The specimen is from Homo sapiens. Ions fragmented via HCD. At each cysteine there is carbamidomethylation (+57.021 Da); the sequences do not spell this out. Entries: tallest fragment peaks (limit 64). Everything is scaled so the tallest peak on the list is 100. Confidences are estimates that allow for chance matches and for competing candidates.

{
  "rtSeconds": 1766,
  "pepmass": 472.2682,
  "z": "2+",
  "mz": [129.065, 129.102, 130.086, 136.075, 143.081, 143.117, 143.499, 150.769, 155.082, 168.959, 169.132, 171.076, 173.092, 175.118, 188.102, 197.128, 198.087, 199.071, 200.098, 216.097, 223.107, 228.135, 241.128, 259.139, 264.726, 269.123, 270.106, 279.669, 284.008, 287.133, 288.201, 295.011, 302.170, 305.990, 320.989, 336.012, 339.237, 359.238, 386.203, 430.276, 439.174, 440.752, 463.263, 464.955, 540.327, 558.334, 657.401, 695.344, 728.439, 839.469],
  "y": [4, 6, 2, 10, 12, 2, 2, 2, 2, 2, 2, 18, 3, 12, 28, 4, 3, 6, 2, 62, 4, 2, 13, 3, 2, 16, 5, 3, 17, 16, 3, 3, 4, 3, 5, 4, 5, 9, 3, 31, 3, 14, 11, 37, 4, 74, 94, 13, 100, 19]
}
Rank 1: NTAVQAAIR, 99%
Chemical formula: C39H70N14O13
Monoisotopic mass: 942.5247 Da
Precursor mass error: -3.0 ppm
Intensity explained: 71%
Protein: Arylsulfatase I (ARSI, Q5FYB1)
Location: 412-420
Observed mass: 942.522 Da
Assignments: 175.118 y1 +R, 288.201 y2 +I, 359.238 y3 +A, 430.276 y4 +A, 558.334 y5 +Q, 279.669 y5(2+), 657.401 y6 +V, 728.439 y7 +A, 216.097 b2 +NT, 287.133 b3 +A, 386.203 b4 +V, 198.087 b2-18, 199.071 b2-17, 269.123 b3-18, 270.106 b3-17, 188.102 a2, 259.139 a3, 463.263 prec-18(2+), 143.081 int. AA, 155.082 int. TA-18, 173.092 int. TA, 228.135 int. VQ